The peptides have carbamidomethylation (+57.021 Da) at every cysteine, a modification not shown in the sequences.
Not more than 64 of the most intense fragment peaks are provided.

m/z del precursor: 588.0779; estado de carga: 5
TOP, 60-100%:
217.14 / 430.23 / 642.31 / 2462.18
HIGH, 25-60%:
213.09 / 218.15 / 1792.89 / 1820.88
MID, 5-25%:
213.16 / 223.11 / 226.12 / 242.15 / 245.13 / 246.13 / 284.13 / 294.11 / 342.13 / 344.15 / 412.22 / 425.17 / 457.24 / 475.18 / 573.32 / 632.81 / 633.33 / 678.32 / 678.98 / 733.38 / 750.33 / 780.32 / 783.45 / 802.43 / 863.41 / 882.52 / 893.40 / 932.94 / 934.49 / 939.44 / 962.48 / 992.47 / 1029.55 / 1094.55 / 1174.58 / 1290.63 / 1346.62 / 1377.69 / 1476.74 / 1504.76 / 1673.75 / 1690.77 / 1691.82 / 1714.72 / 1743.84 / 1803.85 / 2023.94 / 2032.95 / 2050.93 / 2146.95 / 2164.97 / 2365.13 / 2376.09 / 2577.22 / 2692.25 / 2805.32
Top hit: MIDDPEDKKPEDWDKPQNIPDPDAK, 90%
PTMs: none
Mass error: -0.5 ppm
Intensity explained: 54%
Organism: Nematostella vectensis
What each peak is: 213.09 = internal-DP; 217.14 = a2; 218.15 = y2; 226.12 = internal-PQ; 245.13 = b2; 284.13 = internal-PDA; 342.13 = internal-DPE; 344.15 = internal-IDD; 412.22 = y4-H2O; 425.17 = internal-PDPD; 430.23 = y4; 642.31 = y6; 932.94 = y16++; 1094.55 = y10; 1346.62 = y23++; 1714.72 = b14; 2164.97 = b18-NH3; 2365.13 = y20; 2462.18 = y21; 2577.22 = y22; 2692.25 = y23; 2805.32 = y24

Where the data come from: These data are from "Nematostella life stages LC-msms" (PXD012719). Species: Nematostella vectensis. For digestion, trypsin was used. The peptides were measured on Q Exactive. Charge deconvolution was applied to those fragments whose charge was readable.